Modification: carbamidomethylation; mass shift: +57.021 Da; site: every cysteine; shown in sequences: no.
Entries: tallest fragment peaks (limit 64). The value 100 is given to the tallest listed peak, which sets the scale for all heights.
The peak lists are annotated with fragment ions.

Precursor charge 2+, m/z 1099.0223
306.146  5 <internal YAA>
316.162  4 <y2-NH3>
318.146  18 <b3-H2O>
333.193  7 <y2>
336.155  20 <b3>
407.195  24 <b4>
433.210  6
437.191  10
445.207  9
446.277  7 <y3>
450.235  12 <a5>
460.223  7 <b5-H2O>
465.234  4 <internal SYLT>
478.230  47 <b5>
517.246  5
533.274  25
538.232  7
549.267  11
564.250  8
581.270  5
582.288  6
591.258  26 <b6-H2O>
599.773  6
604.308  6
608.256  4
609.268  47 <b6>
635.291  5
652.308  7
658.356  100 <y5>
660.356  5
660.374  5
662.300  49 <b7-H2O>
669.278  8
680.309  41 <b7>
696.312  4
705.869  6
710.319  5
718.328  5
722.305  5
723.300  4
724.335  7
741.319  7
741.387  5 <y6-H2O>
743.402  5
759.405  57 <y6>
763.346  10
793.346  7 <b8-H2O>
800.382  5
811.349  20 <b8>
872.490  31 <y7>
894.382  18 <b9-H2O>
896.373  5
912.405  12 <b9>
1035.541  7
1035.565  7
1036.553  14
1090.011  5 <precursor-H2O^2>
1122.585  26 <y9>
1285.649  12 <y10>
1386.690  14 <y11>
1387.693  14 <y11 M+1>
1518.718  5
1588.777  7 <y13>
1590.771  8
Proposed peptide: ATYAAMAMTYSYLTPDLWK - 0.99
Monoisotopic mass: 2196.0271 Da
Mass error: +1.3 ppm
Intensity explained: 72%
Bonds covered: 13 of 18
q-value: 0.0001
Neutral mass: 2196.030 Da

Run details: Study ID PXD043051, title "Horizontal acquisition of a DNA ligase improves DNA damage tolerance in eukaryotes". The sample derives from Adineta vaga. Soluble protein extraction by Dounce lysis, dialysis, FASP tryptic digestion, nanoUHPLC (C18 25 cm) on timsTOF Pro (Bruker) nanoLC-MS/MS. The protein sample was treated with trypsin for digestion. The peptides were measured on timsTOF Pro.